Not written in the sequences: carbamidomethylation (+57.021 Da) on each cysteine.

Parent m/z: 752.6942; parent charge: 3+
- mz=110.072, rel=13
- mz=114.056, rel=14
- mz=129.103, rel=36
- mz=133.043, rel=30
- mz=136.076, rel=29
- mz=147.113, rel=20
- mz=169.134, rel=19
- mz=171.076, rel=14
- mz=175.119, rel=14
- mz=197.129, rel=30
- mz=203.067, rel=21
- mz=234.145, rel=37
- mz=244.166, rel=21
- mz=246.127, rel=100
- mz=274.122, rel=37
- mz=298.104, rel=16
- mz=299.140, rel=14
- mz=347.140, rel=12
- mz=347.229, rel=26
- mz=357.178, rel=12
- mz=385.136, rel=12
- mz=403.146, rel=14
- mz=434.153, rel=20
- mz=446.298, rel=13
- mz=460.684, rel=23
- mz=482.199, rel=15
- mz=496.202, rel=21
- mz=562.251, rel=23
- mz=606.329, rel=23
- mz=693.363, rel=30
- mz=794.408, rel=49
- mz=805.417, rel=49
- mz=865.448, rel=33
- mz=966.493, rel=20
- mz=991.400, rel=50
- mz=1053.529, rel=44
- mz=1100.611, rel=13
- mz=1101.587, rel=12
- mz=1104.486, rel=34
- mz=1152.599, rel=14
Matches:
1) CLCENKDALVSTATSCVISK: 99%
Mods: only the fixed ones; Formula: C91H158N26O34S3; Calculated mass: 2255.0596 Da; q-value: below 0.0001; Protein's organism: Neurospora crassa
Fragment matches: 129.103 (y_1-H2O), 133.043 (a_1), 147.113 (y_1), 234.145 (y_2), 246.127 (a_2), 274.122 (b_2), 347.140 (internal SCV), 347.229 (y_3), 434.153 (b_3), 446.298 (y_4), 460.684 (b_7²⁺), 496.202 (b_8²⁺), 606.329 (y_5), 693.363 (y_6), 794.408 (y_7), 865.448 (y_8), 966.493 (y_9), 991.400 (b_8), 1053.529 (y_10), 1104.486 (b_9), 1152.599 (y_11)

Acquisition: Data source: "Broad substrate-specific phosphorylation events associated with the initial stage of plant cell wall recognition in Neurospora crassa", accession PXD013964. This one is from Neurospora crassa. The protease used was trypsin. What were the spectra measured on? Q Exactive.